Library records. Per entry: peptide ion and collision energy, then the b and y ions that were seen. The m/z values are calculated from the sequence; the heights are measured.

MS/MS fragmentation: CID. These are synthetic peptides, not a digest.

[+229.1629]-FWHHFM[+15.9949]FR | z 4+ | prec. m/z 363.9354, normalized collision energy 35
<peaks>
175.1190 = 9% (y1)
279.8168 = 9% (b4+++)
297.4745 = 18% (y6+++)
308.6492 = 41% (y4++)
322.1874 = 36% (y2)
328.8396 = 5% (b5+++)
377.2386 = 45% (b1)
419.2215 = 64% (b4++)
445.7081 = 100% (y6++)
469.2228 = 9% (y3)
492.7557 = 23% (b5++)
616.2912 = 9% (y4)
700.3768 = 18% (b3)
</peaks>

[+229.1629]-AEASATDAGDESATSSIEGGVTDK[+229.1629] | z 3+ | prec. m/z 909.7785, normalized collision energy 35
<peaks>
296.6788 = 4% (y3++)
376.2757 = 37% (y1)
491.3027 = 27% (y2)
501.2870 = 6% (b3)
588.3190 = 27% (b4)
592.3503 = 80% (y3)
659.3562 = 14% (b5)
661.8537 = 2% (y11++)
691.4188 = 20% (y4)
740.8882 = 6% (y13++)
748.4402 = 41% (y5)
760.4039 = 22% (b6)
805.4617 = 100% (y6)
875.4308 = 20% (b7)
891.4338 = 45% (y16++)
926.9523 = 2% (y17++)
934.5043 = 55% (y7)
946.4679 = 31% (b8)
1003.4894 = 8% (b9)
1047.5884 = 6% (y8)
1070.5082 = 2% (y20++)
1118.5164 = 35% (b10)
1134.6204 = 8% (y9)
1221.6525 = 2% (y10)
1247.5590 = 12% (b11)
1334.5909 = 4% (b12)
1405.6281 = 18% (b13)
1506.6758 = 12% (b14)
1593.7078 = 4% (b15)
1680.7397 = 4% (b16)
1793.8239 = 4% (b17)
</peaks>

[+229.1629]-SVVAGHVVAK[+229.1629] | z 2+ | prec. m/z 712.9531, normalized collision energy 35
<peaks>
317.2022 = 31% (b1)
376.2757 = 59% (y1)
390.7319 = 6% (b6++)
391.7579 = 2% (y5++)
416.2707 = 48% (b2)
420.2687 = 1% (y6++)
440.2661 = 3% (b7++)
447.3128 = 73% (y2)
455.7872 = 1% (y7++)
489.8003 = 7% (b8++)
505.3214 = 8% (y8++)
515.3391 = 78% (b3)
525.3189 = 2% (b9++)
546.3813 = 100% (y3)
554.8557 = 9% (y9++)
586.3762 = 66% (b4)
643.3976 = 57% (b5)
645.4497 = 69% (y4)
780.4565 = 63% (b6)
782.5086 = 46% (y5)
839.5300 = 87% (y6)
879.5250 = 61% (b7)
910.5671 = 70% (y7)
978.5934 = 49% (b8)
1009.6356 = 58% (y8)
1049.6305 = 27% (b9)
1108.7040 = 16% (y9)
</peaks>

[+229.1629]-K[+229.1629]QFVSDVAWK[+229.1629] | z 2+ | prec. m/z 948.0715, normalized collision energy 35
<peaks>
376.2757 = 23% (y1)
562.3550 = 34% (y2)
582.3448 = 14% (b6++)
587.4281 = 22% (b1)
590.8318 = 1% (y8++)
631.8791 = 10% (b7++)
633.3922 = 25% (y3)
667.3976 = 14% (b8++)
715.4867 = 12% (b2)
732.4606 = 87% (y4)
760.4373 = 5% (b9++)
847.4875 = 9% (y5)
862.5551 = 19% (b3)
961.6235 = 16% (b4)
1033.5880 = 11% (y7)
1048.6555 = 9% (b5)
1163.6825 = 100% (b6)
1180.6564 = 12% (y8)
1262.7509 = 25% (b7)
1308.7150 = 16% (y9)
1333.7880 = 28% (b8)
1519.8673 = 17% (b9)
</peaks>

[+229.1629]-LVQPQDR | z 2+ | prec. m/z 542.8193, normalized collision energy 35
<peaks>
175.1190 = 31% (y1)
258.1323 = 1% (y4++)
290.1459 = 3% (y2)
343.2543 = 38% (b1)
371.6957 = 2% (y6++)
418.2045 = 2% (y3)
442.3227 = 56% (b2)
515.2573 = 41% (y4)
570.3813 = 100% (b3)
643.3158 = 21% (y5)
667.4340 = 2% (b4)
742.3842 = 61% (y6)
795.4926 = 15% (b5)
910.5195 = 96% (b6)
</peaks>

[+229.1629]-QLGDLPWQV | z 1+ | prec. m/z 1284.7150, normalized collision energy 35
<peaks>
358.2288 = 2% (b1)
471.3128 = 6% (b2)
528.3343 = 4% (b3)
529.2769 = 4% (y4)
642.3610 = 6% (y5)
643.3613 = 100% (b4)
756.4453 = 82% (b5)
853.4981 = 5% (b6)
927.4935 = 5% (y8)
1039.5774 = 19% (b7)
1167.6360 = 42% (b8)
</peaks>

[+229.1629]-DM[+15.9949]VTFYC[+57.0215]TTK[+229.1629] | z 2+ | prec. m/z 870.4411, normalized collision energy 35
<peaks>
345.1971 = 25% (b1)
376.2757 = 14% (y1)
477.3234 = 8% (y2)
492.2325 = 5% (b2)
578.3711 = 11% (y3)
591.3010 = 7% (b3)
692.3486 = 7% (b4)
738.4017 = 24% (y4)
839.4171 = 100% (b5)
901.4651 = 31% (y5)
1002.4804 = 12% (b6)
1048.5334 = 23% (y6)
1149.5812 = 29% (y7)
1162.5110 = 5% (b7)
1248.6495 = 9% (y8)
1263.5587 = 2% (b8)
1364.6064 = 6% (b9)
1395.6849 = 13% (y9)
</peaks>